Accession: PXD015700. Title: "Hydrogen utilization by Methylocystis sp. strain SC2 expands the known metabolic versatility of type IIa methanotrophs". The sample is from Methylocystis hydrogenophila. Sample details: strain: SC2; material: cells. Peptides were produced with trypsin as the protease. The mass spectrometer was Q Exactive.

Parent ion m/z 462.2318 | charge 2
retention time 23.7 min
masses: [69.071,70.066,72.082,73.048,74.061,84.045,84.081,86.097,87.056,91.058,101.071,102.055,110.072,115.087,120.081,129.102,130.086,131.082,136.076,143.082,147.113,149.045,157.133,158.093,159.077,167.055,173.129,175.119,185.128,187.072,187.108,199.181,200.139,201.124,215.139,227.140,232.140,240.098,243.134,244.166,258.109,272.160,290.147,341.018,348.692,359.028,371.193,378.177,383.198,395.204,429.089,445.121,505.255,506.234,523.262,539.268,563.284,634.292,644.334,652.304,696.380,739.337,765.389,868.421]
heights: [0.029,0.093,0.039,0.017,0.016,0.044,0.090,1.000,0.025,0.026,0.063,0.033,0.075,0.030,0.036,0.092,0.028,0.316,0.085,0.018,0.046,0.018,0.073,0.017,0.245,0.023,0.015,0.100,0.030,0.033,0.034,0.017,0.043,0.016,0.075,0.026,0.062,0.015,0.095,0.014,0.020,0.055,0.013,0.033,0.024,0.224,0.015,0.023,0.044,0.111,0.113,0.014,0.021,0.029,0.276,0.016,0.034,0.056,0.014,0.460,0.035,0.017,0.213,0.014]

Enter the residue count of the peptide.
It contains 8 residues.

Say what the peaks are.
175.12 is y1, 232.14 is y2, 395.20 is y3, 523.26 is y4, 652.30 is y5, 765.39 is y6, 383.20 is y6++, 159.08 is b2, 272.16 is b3, 158.09 is y1-NH3, 378.18 is y3-NH3, 505.26 is y4-H2O, 506.23 is y4-NH3, 634.29 is y5-H2O, 131.08 is a2, 244.17 is a3, 157.13 is internal AI-CO, 185.13 is internal AI, 215.14 is internal IE-CO, 240.10 is internal EQ-H2O, 243.13 is internal IE, 258.11 is internal EQ, 371.19 is internal IEQ, 84.05 is imm(E-H2O), 86.10 is imm(L/I), 101.07 is imm(Q), 102.06 is imm(E), 136.08 is imm(Y)

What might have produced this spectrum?
#1 SAIEQYGR	near certain, 99%

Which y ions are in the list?
y1, y2, y3, y4, y5 and y6.

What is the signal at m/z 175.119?
The peak at m/z 175.119 comes from y1, that is, the last residue (R), charge 1+.

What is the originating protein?
Paraslipin (LMG27198_04300, A0A9W6GQY6, Methylocystis echinoides), residues 269 to 276; the same sequence is also encoded elsewhere (other genes: 2).

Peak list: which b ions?
b2 and b3.